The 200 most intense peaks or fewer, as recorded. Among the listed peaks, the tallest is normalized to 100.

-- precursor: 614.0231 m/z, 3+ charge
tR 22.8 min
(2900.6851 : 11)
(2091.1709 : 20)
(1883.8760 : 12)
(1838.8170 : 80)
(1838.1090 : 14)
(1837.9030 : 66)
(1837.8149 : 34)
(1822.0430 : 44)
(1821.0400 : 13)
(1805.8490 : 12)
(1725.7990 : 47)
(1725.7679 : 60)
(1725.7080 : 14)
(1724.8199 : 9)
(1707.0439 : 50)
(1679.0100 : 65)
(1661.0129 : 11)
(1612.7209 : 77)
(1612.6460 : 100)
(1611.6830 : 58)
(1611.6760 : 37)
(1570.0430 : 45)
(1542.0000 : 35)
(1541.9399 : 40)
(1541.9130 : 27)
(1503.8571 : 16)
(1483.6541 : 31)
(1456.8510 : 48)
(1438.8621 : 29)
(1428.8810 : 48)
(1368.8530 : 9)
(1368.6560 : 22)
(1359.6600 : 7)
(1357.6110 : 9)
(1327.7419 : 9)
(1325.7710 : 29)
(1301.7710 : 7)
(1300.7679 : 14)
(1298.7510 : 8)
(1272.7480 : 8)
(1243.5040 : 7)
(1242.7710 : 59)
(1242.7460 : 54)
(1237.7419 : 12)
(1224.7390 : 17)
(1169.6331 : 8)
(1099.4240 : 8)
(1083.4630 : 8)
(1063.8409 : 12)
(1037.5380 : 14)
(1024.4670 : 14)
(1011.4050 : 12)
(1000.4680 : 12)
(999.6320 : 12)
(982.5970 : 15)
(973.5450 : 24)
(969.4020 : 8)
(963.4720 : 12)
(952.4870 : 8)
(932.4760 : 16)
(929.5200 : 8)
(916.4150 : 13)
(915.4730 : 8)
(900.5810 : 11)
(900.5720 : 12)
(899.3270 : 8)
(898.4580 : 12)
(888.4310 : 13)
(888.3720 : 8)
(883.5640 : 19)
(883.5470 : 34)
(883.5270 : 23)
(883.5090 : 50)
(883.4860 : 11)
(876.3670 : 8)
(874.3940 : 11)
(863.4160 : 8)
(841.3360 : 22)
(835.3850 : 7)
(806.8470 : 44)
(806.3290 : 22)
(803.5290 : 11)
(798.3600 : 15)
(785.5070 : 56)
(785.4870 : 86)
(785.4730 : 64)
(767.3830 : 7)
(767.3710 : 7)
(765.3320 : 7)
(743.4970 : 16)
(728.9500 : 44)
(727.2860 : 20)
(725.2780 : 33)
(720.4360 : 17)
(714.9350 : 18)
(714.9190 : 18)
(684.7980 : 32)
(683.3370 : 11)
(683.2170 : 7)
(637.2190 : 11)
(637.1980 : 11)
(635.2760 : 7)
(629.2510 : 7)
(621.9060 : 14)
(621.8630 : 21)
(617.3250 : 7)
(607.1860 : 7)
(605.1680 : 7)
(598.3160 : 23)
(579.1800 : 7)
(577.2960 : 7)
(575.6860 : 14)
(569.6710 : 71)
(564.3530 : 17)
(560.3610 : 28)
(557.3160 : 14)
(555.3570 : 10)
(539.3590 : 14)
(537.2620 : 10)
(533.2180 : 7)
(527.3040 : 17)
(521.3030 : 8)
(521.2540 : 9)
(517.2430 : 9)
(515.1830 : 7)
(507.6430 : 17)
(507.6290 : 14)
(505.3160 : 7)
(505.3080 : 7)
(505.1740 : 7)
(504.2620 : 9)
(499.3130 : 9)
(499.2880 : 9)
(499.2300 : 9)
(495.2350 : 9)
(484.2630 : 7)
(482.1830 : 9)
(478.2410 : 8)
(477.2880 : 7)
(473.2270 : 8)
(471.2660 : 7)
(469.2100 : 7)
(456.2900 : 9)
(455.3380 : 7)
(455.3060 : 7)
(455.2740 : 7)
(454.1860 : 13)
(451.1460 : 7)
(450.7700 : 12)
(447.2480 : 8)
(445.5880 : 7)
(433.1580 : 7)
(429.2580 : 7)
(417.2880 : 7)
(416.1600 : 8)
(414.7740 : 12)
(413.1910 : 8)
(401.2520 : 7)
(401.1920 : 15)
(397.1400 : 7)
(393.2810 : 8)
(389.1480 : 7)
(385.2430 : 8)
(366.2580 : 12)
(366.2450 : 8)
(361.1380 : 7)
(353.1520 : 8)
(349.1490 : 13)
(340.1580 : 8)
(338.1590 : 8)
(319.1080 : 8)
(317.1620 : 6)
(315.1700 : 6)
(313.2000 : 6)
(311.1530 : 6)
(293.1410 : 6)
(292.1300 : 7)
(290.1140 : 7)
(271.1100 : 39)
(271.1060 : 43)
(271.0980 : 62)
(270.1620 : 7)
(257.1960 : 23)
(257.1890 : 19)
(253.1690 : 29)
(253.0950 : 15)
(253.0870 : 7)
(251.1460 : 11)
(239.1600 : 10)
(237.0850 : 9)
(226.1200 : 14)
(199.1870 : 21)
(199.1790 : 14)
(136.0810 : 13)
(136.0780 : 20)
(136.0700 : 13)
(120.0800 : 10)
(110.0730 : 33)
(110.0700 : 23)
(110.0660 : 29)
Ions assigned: 271.1060 is y2; 598.3160 is y5; 785.5070 is b6; 450.7700 is b7++; 999.6320 is b8; 564.3530 is b9++; 1242.7460 is b10; 621.8630 is b10++; 1456.8510 is b12; 728.9500 is b12++; 785.4730 is b13++; 1707.0439 is b14; 253.0950 is y2-H2O; 1037.5380 is y9-H2O; 253.1690 is b2-NH3; 366.2580 is b3-NH3; 883.5090 is b7-NH3; 982.5970 is b8-NH3; 555.3570 is b9-H2O++; 1224.7390 is b10-H2O; 1325.7710 is b11-H2O; 1438.8621 is b12-H2O; 720.4360 is b12-NH3++; 1679.0100 is a14; 110.0700 is imm(H); 120.0800 is imm(F)
Peptide matches:
1. IRLVFRDVKDTILHD, firm
PTMs: none | Elemental formula: C83H138N24O23 | Theoretical neutral mass: 1839.0367 Da | Error: +5.9 ppm | Matched intensity: 21% | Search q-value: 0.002 | Protein: Guanine nucleotide-binding protein subunit alpha-13 (GNA13, Q14344) | Protein's organism: Homo sapiens | Precursor neutral mass: 1839.047 Da | Stretches of unproven order: I1-R6, T11-I12

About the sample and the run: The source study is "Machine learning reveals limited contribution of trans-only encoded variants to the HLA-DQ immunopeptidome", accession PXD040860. The sample material stems from Homo sapiens. Conditions of this sample: run type: fraction series; strain: IHW09063; material: HLA-homozygous B lymphoblastoid cells; medium: RPMI with 15% fetal bovine serum and sodium pyruvate; extract: HLA-DQ-bound peptides (SPVL3 antibody affinity eluate); fraction: RP-HPLC fraction 22. These are peptides measured without any protease digest. Analysis was carried out on TripleTOF 5600.